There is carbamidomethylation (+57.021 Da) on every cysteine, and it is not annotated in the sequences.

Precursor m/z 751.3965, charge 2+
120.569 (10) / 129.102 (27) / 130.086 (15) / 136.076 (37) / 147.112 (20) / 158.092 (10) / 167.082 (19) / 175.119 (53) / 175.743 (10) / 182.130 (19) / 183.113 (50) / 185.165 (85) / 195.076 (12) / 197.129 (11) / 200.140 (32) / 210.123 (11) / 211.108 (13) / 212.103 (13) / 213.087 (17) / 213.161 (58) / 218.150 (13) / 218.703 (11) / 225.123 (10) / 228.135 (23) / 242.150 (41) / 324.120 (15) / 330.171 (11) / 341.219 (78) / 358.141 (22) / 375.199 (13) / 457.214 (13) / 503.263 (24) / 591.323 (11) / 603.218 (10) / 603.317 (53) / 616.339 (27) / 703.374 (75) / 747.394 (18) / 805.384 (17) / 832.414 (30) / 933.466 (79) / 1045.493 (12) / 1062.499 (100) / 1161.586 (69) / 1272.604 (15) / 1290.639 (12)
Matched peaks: 175.119 = y1 +R | 375.199 = y3 +AE | 503.263 = y4 +Q | 616.339 = y5 +L | 703.374 = y6 +S | 832.414 = y7 +E | 933.466 = y8 +T | 1062.499 = y9 +E | 1161.586 = y10 +V | 213.161 = b2 +VL | 341.219 = b3 +Q | 158.092 = y1-NH3 | 1045.493 = y9-NH3 | 1272.604 = y11-NH3 | 185.165 = a2 | 200.140 = int(QV-CO) | 228.135 = int(QV) | 242.150 = int(LQ)
Proposed peptides:
- VLQVETESLQAER | 0.99
PTMs: none | Monoisotopic mass: 1500.7784 Da | Precursor mass error: +0.0 ppm | Cleavages seen: 10 of 12 | Order not shown by the fragments: V1-L2, A11-E12

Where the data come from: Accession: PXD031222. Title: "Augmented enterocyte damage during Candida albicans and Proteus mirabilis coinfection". Species listed for the study: Candida albicans and Proteus mirabilis HI4320. Recorded for this sample: strain: HI4320; medium: KBM cell culture medium; treatment: none (unconditioned medium); time: 5 h. enzyme=trypsin. Mass spectrometer: Q Exactive HF.